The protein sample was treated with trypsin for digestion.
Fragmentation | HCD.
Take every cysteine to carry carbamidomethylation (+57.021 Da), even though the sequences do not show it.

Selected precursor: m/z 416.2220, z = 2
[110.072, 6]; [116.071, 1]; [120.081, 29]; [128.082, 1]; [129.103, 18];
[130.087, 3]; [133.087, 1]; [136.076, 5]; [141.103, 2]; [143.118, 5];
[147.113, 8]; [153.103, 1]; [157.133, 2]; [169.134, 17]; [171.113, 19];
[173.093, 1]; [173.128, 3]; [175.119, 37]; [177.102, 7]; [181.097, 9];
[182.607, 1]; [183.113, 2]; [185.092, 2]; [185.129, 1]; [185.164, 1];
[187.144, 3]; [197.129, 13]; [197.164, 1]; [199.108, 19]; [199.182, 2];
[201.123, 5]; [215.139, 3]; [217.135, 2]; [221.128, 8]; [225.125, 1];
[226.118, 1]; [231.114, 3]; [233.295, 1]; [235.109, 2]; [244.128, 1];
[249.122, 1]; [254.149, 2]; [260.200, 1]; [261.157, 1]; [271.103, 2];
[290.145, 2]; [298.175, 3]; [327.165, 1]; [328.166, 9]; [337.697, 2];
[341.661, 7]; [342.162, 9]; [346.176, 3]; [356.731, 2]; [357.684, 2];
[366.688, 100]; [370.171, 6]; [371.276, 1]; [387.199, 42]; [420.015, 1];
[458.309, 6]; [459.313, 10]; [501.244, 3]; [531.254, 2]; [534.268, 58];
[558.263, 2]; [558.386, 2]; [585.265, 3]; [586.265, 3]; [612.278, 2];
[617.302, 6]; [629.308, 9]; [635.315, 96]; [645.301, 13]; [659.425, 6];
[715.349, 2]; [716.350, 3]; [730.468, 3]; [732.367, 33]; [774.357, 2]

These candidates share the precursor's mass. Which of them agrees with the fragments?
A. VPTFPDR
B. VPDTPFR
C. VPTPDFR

Answer: A
Matched b and y ions stand at 9 for A, 5 for B and 7 for C.

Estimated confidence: confident, 99%
Assigned peaks: 175.119 is y1 +R, 290.145 is y2 +D, 387.199 is y3 +P, 534.268 is y4 +F, 635.315 is y5 +T, 732.367 is y6 +P, 366.688 is y6^2+, 197.129 is b2 +VP, 298.175 is b3 +T, 370.171 is y3-NH3, 617.302 is y5-H2O, 715.349 is y6-NH3, 357.684 is y6-H2O^2+, 169.134 is a2, 171.113 is int. PT-CO, 181.097 is int. PT-H2O, 199.108 is int. PT, 221.128 is int. TF-CO, 231.114 is int. TF-H2O, 249.122 is int. TF, 328.166 is int. PTF-H2O, 346.176 is int. PTF, 120.081 is immonium F